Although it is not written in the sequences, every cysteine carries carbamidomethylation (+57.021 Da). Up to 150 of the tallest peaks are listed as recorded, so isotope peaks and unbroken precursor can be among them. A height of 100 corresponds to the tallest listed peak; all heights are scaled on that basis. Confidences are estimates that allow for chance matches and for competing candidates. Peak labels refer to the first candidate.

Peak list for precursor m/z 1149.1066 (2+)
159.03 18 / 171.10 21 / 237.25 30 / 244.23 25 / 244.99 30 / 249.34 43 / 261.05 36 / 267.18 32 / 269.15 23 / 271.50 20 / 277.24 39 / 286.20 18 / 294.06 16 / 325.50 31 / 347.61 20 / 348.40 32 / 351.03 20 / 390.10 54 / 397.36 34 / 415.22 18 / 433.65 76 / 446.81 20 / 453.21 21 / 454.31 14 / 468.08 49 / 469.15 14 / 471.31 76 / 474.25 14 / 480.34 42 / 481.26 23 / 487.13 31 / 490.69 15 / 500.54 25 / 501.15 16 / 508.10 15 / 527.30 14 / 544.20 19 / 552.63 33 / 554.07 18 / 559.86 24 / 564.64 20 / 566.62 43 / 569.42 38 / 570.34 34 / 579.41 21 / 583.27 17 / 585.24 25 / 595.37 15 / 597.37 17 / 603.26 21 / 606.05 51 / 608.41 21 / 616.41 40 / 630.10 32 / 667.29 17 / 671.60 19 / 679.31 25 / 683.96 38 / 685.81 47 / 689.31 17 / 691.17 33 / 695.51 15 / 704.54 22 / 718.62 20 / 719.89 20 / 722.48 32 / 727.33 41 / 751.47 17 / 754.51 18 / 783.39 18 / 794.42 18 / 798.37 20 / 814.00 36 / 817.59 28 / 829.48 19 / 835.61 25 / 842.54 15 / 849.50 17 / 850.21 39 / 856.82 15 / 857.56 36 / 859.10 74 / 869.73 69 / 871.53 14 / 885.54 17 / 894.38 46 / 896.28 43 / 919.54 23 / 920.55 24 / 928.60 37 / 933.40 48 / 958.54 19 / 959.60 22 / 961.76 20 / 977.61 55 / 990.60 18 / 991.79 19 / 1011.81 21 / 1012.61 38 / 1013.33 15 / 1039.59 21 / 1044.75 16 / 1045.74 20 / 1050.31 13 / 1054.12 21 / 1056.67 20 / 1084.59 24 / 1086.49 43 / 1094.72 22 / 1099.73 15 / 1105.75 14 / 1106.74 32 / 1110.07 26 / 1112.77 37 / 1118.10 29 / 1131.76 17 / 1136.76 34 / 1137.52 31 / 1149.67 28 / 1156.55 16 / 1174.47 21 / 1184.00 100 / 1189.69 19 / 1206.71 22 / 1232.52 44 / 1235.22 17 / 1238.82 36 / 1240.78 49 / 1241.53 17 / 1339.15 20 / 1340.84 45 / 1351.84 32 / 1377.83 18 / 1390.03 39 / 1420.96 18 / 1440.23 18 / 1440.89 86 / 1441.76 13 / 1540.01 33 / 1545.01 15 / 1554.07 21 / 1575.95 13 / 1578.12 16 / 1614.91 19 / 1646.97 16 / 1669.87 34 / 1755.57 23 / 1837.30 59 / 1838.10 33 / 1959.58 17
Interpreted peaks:
y2	244.23
y7	727.33
y8	798.37
y10	1011.81
y11	1112.77
y12	1184.00
y13	1240.78
y15	1440.89
y16	1554.07
y19	1837.30
b2	277.24
b8	857.56
b9	958.54
y11-H2O	1094.72
b10-H2O	1039.59
a2	249.34
a8	829.48
y15 M+1	1441.76
y19 M+1	1838.10
Possible peptides: {"YILAPEGLTVGATVNAGPEAEPK": "almost certain"}
Formula: C103H165N25O34 | Theoretical neutral mass: 2296.1951 Da | Error: +1.6 ppm | Bond coverage: 12 of 22 | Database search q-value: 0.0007 | Source protein: Large ribosomal subunit protein uL2 (rplB, Q9RXJ9) | Protein's organism: Deinococcus radiodurans | Neutral mass: 2296.199 Da | Order not fixed by the main ion series: Y1-I2, L3-A4, P5-G7, V14-N15, G17-E21, P22-K23

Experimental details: Protease for the digest: trypsin. Dissociation method: HCD. Fragment m/z values are accurate only to about 0.5.